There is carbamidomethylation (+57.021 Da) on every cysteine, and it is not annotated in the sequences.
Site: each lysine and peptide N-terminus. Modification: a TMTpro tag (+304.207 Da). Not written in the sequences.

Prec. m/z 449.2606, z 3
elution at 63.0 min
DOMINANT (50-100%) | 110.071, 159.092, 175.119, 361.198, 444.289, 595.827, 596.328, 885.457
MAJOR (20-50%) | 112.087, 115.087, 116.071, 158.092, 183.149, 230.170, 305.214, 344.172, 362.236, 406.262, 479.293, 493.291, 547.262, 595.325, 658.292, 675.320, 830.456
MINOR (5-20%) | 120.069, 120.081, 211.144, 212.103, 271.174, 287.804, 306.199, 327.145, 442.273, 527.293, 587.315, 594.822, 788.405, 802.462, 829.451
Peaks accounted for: 175.119 y1 +R | 361.198 y2 +W | 547.262 y4 +GE | 675.320 y5 +Q | 788.405 y6 +L | 885.457 y7 +P | 493.291 b6++ | 158.092 y1-NH3 | 344.172 y2-NH3 | 658.292 y5-NH3 | 271.174 b2-NH3++ | 183.149 int PL-CO | 211.144 int PL | 112.087 immonium R-NH3 | 159.092 immonium W | 305.214 cleaved tag
Proposed sequence: RPLQGEWR (prob. 0.99)
Chemical formula: C54[13C]7H97N17[15N]2O15
Monoisotopic mass: 1344.7587 Da
Precursor error: +0.9 ppm
Intensity explained: 51%
Backbone bonds with an ion: 6 of 7
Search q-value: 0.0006
Source protein: RNA-binding protein 12B (RBM12B, Q8IXT5)
Location: 685-692
Taxon: Homo sapiens
Stretches of unproven order: G5-E6

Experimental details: This one is from Homo sapiens. Digestion was done with trypsin. How were the spectra acquired? On Orbitrap Exploris 480, using HCD.